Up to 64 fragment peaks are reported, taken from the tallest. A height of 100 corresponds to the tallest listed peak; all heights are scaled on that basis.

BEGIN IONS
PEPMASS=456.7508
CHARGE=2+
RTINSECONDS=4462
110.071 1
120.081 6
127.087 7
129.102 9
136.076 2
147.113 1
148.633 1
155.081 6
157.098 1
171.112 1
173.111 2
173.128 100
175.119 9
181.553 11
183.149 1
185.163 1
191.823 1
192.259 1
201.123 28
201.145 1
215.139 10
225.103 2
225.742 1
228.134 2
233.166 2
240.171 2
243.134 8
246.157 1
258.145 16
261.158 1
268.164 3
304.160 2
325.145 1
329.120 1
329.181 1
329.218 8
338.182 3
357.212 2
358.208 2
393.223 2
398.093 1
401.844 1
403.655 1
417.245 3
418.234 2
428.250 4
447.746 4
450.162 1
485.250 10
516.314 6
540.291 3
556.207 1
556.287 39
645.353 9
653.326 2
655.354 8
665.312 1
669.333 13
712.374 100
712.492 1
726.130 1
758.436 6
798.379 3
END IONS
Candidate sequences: {"SLGVAFYR": 0.99}
Modifications: none
Precursor mass error: +0.6 ppm
Intensity explained: 73%
Backbone bonds with an ion: 6 of 7
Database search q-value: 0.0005
Protein: Ras-related protein Rab-7a (Rab7a, P51150)
Protein positions: 72-79
Organism: Mus musculus
Measured neutral mass: 911.487 Da
Cleavage: one end was not made by the enzyme
Identified fragments: 120.081 imm F | 129.102 internal-GV-28 | 136.076 imm Y | 157.098 internal-GV | 171.112 internal-LG | 173.128 a2 | 175.119 y1 | 201.123 b2 | 228.134 internal-GVA | 258.145 b3 | 329.218 a4 | 338.182 y2 | 357.212 b4 | 428.250 b5 | 447.746 parent-18^2+ | 485.250 y3 | 556.287 y4 | 655.354 y5 | 712.374 y6

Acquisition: The material is from Mus musculus. Sample conditions: strain: immortalized bone-marrow-derived macrophages (iBMDM); material: cells; genotype: wild type; treatment: Pam3CSK4 priming then transfected Kdo2-lipid A (double stimulation); time: 6 h priming then 24 h transfection. Cleavage enzyme: trypsin. The peptide ions were fragmented by HCD; the mass spectrometer was LTQ Orbitrap Elite.